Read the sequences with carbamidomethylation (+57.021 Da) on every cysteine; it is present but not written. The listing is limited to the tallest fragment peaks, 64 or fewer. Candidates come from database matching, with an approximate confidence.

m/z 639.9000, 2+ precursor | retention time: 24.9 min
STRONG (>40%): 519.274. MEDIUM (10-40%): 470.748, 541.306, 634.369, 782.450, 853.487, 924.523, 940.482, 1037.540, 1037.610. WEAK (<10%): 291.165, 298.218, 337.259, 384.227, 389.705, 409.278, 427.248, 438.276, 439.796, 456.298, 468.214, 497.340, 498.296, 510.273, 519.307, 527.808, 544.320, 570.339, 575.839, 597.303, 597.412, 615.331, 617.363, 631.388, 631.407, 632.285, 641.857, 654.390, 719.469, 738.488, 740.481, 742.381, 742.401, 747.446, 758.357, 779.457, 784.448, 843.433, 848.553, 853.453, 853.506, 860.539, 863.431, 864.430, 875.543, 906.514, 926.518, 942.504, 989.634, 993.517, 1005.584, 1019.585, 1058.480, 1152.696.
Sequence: KILAAQLHIGSK [0.99]
Mods: none; Formula: C58H103N17O15; Precursor mass error: +2.7 ppm; Bonds covered: 8 of 11; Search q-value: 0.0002; Observed mass: 1277.785 Da; Specificity: one end was not made by the enzyme
Fragment matches:
291.165,y3
541.306,y5
654.390,y6
782.450,y7
853.487,y8
427.248,y8(2+)
924.523,y9
1037.610,y10
519.307,y10(2+)
497.340,b5
738.488,b7
875.543,b8
438.276,b8(2+)
906.514,y9-H2O
337.259,b3-H2O
409.278,b4-NH3
631.388,prec-NH3(2+)

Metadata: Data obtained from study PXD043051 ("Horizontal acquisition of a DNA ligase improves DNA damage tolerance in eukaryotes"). Sampled organism(s): Adineta vaga. Digested with trypsin. Data were collected on timsTOF Pro.